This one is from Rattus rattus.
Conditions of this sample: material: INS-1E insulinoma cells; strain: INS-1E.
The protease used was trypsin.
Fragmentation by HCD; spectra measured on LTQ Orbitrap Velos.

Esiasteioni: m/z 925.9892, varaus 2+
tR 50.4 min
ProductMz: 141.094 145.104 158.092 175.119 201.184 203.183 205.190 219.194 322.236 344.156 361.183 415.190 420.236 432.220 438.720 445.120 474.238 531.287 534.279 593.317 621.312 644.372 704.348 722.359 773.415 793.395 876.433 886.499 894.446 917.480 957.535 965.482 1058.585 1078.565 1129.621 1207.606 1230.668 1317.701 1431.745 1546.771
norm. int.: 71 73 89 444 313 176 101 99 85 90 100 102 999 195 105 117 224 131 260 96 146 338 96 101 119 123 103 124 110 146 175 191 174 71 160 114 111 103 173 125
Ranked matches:
* [iTRAQ8plex]-DNSTATALELVAGER: very strong, 99%
Mods: an iTRAQ 8-plex tag on the N-terminus
Formula: C70[13C]7H131N22[15N]O29
Explained intensity: 78%
Backbone bonds with an ion: 13 of 14
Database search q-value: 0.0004
Neutral mass: 1849.964 Da
Identified fragments: 158.092 -> y1-NH3 | 175.119 -> y1 | 344.156 -> y3-NH3 | 361.183 -> y3 | 415.190 -> y4-NH3 | 420.236 -> b1 | 432.220 -> y4 | 531.287 -> y5 | 534.279 -> b2 | 593.317 -> a3 | 621.312 -> b3 | 644.372 -> y6 | 704.348 -> b4-H2O | 722.359 -> b4 | 773.415 -> y7 | 793.395 -> b5 | 876.433 -> b6-H2O | 886.499 -> y8 | 894.446 -> b6 | 917.480 -> parent-NH3++ | 957.535 -> y9 | 965.482 -> b7 | 1058.585 -> y10 | 1078.565 -> b8 | 1129.621 -> y11 | 1207.606 -> b9 | 1230.668 -> y12 | 1317.701 -> y13 | 1431.745 -> y14